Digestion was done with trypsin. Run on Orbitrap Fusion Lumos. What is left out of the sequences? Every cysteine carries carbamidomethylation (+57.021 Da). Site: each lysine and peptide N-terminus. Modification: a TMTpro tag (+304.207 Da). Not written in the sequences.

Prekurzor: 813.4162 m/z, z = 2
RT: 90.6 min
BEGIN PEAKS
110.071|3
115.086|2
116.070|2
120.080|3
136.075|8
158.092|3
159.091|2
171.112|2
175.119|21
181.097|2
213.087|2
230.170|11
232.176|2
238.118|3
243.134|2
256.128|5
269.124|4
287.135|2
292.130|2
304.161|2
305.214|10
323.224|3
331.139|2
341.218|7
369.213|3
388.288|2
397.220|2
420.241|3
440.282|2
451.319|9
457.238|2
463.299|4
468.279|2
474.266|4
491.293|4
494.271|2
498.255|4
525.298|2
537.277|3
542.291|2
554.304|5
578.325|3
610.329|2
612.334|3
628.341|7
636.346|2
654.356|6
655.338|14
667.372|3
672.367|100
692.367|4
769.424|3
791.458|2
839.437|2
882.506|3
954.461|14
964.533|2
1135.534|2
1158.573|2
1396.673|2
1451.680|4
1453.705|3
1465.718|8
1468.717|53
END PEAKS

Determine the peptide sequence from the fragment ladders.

For precursor m/z 813.4162 and charge 2+: neutral mass 1624.818 Da.

y ladder from the C-terminus, baseline water + proton = 19.018:
y1 175.119: +156.101 = R
y2 304.161: +129.042 = E
y4 474.266: +170.105 = possibly A + V, or G + L/I
y6 672.367: +198.101 = possibly P + T
y? 1135.534: +463.167 = a stretch of undetermined residues
Mass difference, last y ion to MH+: 490.29 = W with the terminal +304.21

From a start of one proton (1.007), the b ions read from the N-terminal end:
b1 491.293: +490.286 = W with the terminal +304.21
b2 578.325: +87.032 = S
b3 692.367: +114.042 = N
b4 839.437: +147.070 = F
b5 954.461: +115.024 = D

Partial sequence: WSNFD<gap 198.101><gap 170.105>ER.

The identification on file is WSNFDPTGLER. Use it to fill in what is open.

- PT: calculated 198.100, observed 198.101
- GL: calculated 170.106, observed 170.105
Its calculated mass is 1624.817 Da, and the precursor gives 1624.818.

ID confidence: secure
What each peak is: 672.37 = y6, 175.12 = y1, 954.46 = b5, 655.34 = y6-NH3, 305.21 = whole tag, 654.36 = y6-H2O, 256.13 = int. PTG, 491.29 = b1, 463.30 = a1, 474.27 = y4, 498.26 = int. PTGLE, 692.37 = b3, 120.08 = imm F, 238.12 = int. PTG-H2O, 578.33 = b2, 158.09 = y1-NH3, 369.21 = int. PTGL, 839.44 = b4, 213.09 = int. DP, 1135.53 = y10, 171.11 = int. GL, 159.09 = imm W, 287.14 = y2-NH3, 243.13 = int. LE, 304.16 = y2, 457.24 = y4-NH3